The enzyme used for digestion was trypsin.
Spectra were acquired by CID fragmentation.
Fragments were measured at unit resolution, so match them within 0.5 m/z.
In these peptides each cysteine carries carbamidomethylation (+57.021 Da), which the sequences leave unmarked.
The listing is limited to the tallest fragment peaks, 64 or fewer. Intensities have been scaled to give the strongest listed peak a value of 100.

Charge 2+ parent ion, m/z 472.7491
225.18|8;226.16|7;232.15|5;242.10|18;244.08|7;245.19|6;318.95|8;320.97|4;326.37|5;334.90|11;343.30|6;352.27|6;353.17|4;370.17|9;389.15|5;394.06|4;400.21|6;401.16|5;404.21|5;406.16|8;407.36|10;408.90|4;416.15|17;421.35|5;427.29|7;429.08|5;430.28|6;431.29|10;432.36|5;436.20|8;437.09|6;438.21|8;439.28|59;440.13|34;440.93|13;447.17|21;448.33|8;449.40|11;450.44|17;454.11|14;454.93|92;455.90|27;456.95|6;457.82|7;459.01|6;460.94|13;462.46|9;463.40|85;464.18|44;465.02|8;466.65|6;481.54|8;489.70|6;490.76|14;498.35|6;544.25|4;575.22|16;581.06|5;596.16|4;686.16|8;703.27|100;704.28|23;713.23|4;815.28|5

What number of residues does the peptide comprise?
Residue count: 8.

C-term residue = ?
R, that is, arginine.

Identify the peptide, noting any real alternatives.
  LQQQSQGR (confidence 0.95)

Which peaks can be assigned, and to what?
[(225.18, "b2-17"), (232.15, "y2"), (242.10, "b2"), (370.17, "b3"), (416.15, "y7^2"), (429.08, "y4-18"), (447.17, "y4"), (448.33, "y4 isotope"), (463.40, "prec-18^2"), (498.35, "b4"), (575.22, "y5"), (703.27, "y6"), (704.28, "y6 isotope"), (713.23, "b6")]

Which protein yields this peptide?
Uncharacterized protein YpfJ (ypfJ, P64431), residues 243 to 250.

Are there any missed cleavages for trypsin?
None were missed.